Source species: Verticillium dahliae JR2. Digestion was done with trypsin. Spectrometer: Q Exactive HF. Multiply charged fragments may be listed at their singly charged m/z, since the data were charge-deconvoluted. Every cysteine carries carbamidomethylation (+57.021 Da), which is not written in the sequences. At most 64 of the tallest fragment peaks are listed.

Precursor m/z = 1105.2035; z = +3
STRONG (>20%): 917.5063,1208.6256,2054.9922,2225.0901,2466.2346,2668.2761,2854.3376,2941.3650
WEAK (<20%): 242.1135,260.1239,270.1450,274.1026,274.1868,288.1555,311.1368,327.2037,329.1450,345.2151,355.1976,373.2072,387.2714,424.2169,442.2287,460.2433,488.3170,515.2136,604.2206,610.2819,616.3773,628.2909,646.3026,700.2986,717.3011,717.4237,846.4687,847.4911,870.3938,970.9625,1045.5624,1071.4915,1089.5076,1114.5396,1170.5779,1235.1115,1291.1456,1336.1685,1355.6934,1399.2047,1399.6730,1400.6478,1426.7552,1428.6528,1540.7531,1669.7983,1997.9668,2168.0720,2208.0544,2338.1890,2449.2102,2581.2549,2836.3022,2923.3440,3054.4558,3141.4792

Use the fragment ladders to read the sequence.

Precursor: m/z 1105.2035; charge: 3+; neutral mass: 3312.589 Da.

Stepping through the y ions from the C-terminus, beginning from water plus a proton (19.018):
y2 274.1868: +255.1690 = a gap that fits R + V (order open)
y3 387.2714: +113.0846 = L/I
y4 488.3170: +101.0456 = T
y5 616.3773: +128.0603 = Q
y6 717.4237: +101.0464 = T
y7 846.4687: +129.0450 = E
y8 917.5063: +71.0376 = A
y9 1045.5624: +128.0561 = Q
y10 1208.6256: +163.0632 = Y
y11 1355.6934: +147.0678 = F
y? 1669.7983: +314.1049 = an unread stretch
y? 1997.9668: +328.1685 = an unread stretch
y? 2054.9922: +57.0254 = G
y? 2168.0720: +113.0798 = L/I
y? 2225.0901: +57.0181 = G
y? 2338.1890: +113.0989 = L/I
y? 2466.2346: +128.0456 = Q
y? 2581.2549: +115.0203 = D
y? 2668.2761: +87.0212 = S
y? 2854.3376: +186.0615 = a gap that fits W, or A + D, or E + G (order open)
y? 2941.3650: +87.0274 = S
y? 3054.4558: +113.0908 = L/I
y? 3141.4792: +87.0234 = S
Between the last y ion and the whole peptide (MH+): 172.12 = an unread stretch

The b-ion series, read from the N-terminus, with a start of 1.007 (one proton):
b? 260.1239: +259.1166 = a gap that fits C(+57.02) + V, or K + M, or M + Q (order open)
b? 373.2072: +113.0833 = L/I
b? 460.2433: +87.0361 = S
b? 646.3026: +186.0593 = a gap that fits A + D, or E + G (order open)
b? 1089.5076: +443.2050 = an unread stretch

From these steps alone: [gap 172.12]SLS[gap 186.0593]SDQLGLG[gap 328.1685][gap 314.1049]FYQAETQTL[gap 255.1690]. Leu and Ile weigh the same, so both are written L.

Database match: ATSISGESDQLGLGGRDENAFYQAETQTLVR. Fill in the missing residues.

172.12 = AT (calculated 172.085)
186.0593 = GE (calculated 186.064)
328.1685 = GRD (calculated 328.150)
314.1049 = ENA (calculated 314.123)
255.1690 = VR (calculated 255.170)
Peptide mass: 3312.586 Da (calculated).

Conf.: near certain
Fragment ions: 242.1135: b3-H2O; 260.1239: b3; 270.1450: SIS-H2O internal; 274.1026: SGE internal; 274.1868: y2; 288.1555: SIS internal; 311.1368: FY internal; 329.1450: QAE internal; 345.2151: a4; 355.1976: b4-H2O; 373.2072: b4; 387.2714: y3; 442.2287: b5-H2O; 460.2433: b5; 488.3170: y4; 616.3773: y5; 628.2909: b7-H2O; 646.3026: b7; 717.4237: y6; 846.4687: y7; 917.5063: y8; 970.9625: y16++; 1045.5624: y9; 1071.4915: b11-H2O; 1089.5076: b11; 1208.6256: y10; 1291.1456: y23++; 1355.6934: y11; 1540.7531: y13; 1669.7983: y14; 1997.9668: y17; 2054.9922: y18; 2168.0720: y19; 2208.0544: y20-NH3; 2225.0901: y20; 2338.1890: y21; 2449.2102: y22-NH3; 2466.2346: y22; 2581.2549: y23; 2668.2761: y24; 2836.3022: y26-H2O; 2854.3376: y26; 2923.3440: y27-H2O; 2941.3650: y27; 3054.4558: y28; 3141.4792: y29